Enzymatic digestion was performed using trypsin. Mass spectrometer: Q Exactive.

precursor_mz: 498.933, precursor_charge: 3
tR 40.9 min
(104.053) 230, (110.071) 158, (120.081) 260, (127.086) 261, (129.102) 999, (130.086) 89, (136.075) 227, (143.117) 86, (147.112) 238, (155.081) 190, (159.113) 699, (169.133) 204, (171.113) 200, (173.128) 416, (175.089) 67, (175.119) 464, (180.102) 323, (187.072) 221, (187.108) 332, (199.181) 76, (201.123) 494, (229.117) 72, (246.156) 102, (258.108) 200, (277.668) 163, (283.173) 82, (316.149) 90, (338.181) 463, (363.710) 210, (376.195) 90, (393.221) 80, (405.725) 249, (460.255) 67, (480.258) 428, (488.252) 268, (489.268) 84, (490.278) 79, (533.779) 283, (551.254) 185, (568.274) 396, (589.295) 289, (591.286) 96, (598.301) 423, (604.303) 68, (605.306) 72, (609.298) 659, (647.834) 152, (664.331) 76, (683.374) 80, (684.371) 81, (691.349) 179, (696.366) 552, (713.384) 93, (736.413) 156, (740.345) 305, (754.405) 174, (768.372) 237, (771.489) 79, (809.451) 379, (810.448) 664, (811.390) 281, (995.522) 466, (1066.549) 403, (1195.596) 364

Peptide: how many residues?
Peptide length = 13 residues.

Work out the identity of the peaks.
175.119 y1, 338.181 y2, 568.274 y4, 696.366 y5, 809.451 y6, 995.522 y8, 1066.549 y9, 533.779 y9 2+, 1195.596 y10, 598.301 y10 2+, 647.834 y11 2+, 691.349 y12 2+, 201.123 b2, 589.295 y10-H2O 2+, 173.128 a2, 258.108 int. EAG, 316.149 int. SVE, 136.075 imm. Y

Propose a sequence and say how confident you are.
ISVEAGEIKTEYR
Certainty: 0.99
Probably mixed in: TPGKEAVAMESFAR (3+), giving 246.156 y2, 393.221 y3, 480.258 y4, 609.298 y5, 683.374 b7, 754.405 b8